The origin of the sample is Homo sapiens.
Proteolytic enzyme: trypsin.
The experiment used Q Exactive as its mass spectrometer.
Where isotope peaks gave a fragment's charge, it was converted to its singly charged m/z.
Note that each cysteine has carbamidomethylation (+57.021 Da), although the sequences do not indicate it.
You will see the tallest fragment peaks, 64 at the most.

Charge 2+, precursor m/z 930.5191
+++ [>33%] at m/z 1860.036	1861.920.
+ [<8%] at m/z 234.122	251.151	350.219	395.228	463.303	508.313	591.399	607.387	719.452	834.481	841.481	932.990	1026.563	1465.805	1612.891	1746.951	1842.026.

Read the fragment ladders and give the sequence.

Charge 2+ and m/z 930.5191 put the neutral mass of the precursor at 1859.024 Da.

y fragments, read from the C-terminus, starting with one water and one proton (19.018):
y 395.228: +376.210 = a gap, not read here
y 508.313: +113.085 = L/I
y 607.387: +99.074 = V
y 841.481: +234.094 = possibly A + Y, or F + S, or H + P (order not shown)
y 1026.563: +185.082 = possibly A + N, or G + Q (order not shown)
y 1746.951: +720.388 = a gap, not read here
How far from the last y ion to MH+? 113.08 = L/I

b series read N-terminus first; origin at a proton (1.007):
b2 251.151: +250.144 = possibly H + L/I (order not shown)
b3 350.219: +99.068 = V
b4 463.303: +113.084 = L/I
b5 591.399: +128.096 = K
b6 719.452: +128.053 = Q
b7 834.481: +115.029 = D
b 1465.805: +631.324 = a gap, not read here
b 1612.891: +147.086 = F
Subtracting water and the last b ion from MH+: 229.13 = possibly K + T (order not shown)

Across the two ladders, b 251.151 to the complement of y 1746.951: 137.06 = H

Combined: LHVLKQD(185.082 Da)(234.094 Da)VLF(229.13 Da). These steps give only the mass of each gap. Leu and Ile weigh the same, so both are written L.

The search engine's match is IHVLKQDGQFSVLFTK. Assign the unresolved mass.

185.082 Da is GQ, whose residues add up to 185.080.
234.094 Da is FS, whose residues add up to 234.100.
229.13 Da is TK, whose residues add up to 229.143.
Whole peptide: calculated 1859.031 Da, measured 1859.024.

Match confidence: 99%
Peak annotations: 251.151 b2, 350.219 b3, 395.228 y3, 463.303 b4, 508.313 y4, 591.399 b5, 607.387 y5, 719.452 b6, 834.481 b7, 841.481 y7, 1026.563 y9, 1465.805 b13, 1612.891 b14, 1746.951 y15, 1860.036 precursor